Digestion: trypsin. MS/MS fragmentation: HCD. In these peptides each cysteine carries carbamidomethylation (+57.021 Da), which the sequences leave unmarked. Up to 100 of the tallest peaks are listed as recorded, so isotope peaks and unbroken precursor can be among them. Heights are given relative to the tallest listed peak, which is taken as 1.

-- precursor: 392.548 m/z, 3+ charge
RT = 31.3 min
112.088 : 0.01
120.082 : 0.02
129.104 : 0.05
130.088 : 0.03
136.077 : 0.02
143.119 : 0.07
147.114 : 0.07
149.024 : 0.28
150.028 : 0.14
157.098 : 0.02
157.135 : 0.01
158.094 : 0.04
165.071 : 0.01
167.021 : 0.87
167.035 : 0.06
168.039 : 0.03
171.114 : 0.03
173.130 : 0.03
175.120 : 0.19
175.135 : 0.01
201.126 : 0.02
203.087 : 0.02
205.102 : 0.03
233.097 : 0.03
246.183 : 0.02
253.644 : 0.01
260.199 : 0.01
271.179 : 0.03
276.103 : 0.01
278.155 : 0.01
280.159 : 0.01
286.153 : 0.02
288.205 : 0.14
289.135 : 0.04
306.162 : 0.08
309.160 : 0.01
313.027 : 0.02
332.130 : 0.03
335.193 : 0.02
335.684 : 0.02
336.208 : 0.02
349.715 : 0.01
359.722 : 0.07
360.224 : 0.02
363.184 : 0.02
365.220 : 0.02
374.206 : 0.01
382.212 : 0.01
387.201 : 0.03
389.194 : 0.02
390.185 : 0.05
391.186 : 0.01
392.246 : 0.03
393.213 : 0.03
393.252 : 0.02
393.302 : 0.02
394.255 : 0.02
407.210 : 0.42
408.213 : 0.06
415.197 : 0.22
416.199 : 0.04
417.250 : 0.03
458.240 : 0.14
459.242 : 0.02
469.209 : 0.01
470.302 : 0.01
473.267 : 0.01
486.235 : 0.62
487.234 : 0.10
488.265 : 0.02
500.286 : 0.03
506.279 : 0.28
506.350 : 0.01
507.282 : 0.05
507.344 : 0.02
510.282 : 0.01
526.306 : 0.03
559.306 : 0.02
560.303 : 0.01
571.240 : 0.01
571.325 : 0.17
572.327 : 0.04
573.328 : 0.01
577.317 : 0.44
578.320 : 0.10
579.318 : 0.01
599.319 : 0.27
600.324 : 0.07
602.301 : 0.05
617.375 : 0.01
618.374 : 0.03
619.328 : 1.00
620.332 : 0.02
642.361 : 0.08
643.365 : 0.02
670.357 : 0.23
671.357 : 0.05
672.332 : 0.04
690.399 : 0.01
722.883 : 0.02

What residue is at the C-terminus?
R = arginine.

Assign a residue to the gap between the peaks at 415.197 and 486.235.
Spacing 71.038 -> alanine (A), residue mass 71.037.

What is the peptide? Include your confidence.
REEAIAVTMR
Estimated probability: 99%

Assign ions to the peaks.
175.12 is y1 | 306.16 is y2 | 407.21 is y3 | 506.28 is y4 | 253.64 is y4^2 | 577.32 is y5 | 690.40 is y6 | 286.15 is b2 | 415.20 is b3 | 486.24 is b4 | 599.32 is b5 | 670.36 is b6 | 335.68 is b6^2 | 158.09 is y1-NH3 | 289.14 is y2-NH3 | 390.19 is y3-NH3 | 488.27 is y4-H2O | 559.31 is y5-H2O | 280.16 is y5-H2O^2 | 469.21 is b4-NH3 | 387.20 is a3 | 458.24 is a4 | 571.33 is a5 | 642.36 is a6 | 143.12 is internal AV-CO | 171.11 is internal AV | 173.13 is internal VT-CO | 201.13 is internal VT | 205.10 is internal TM-CO | 233.10 is internal TM | 112.09 is immonium R-NH3 | 391.19 is y3-NH3 isotope | 408.21 is y3 isotope | 416.20 is b3 isotope | 459.24 is a4 isotope | 487.23 is b4 isotope | 507.28 is y4 isotope | 572.33 is a5 isotope | 573.33 is a5 2nd isotope | 578.32 is y5 isotope | 579.32 is y5 2nd isotope | 600.32 is b5 isotope | 643.37 is a6 isotope | 671.36 is b6 isotope

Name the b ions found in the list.
b2, b3, b4, b5 and b6.

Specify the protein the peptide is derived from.
E3 ubiquitin-protein ligase UBR5 (UBR5, O95071), residues 1418 to 1427.

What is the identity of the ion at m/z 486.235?
That's b4 at m/z 486.235, in other words the first 4 residues (REEA), charge 1+.